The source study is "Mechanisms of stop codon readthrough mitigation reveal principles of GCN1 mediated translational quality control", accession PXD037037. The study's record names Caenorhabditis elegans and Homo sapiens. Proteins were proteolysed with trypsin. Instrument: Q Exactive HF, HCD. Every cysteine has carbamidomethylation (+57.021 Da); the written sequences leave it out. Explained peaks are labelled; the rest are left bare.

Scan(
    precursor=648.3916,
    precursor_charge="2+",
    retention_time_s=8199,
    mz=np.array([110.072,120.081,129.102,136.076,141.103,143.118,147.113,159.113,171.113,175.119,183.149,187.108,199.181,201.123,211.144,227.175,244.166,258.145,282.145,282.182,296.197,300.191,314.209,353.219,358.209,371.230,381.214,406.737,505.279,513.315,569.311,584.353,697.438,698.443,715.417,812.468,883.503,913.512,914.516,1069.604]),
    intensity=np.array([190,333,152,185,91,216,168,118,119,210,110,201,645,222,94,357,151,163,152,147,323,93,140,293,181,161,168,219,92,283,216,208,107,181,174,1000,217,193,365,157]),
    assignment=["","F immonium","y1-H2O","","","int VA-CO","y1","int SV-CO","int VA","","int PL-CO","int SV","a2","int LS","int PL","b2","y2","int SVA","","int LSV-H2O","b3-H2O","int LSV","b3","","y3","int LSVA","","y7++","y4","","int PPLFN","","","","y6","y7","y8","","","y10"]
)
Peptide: ILSVAPPLFNPK, tentative; alternatively LLSVAPPLFNPK, tentative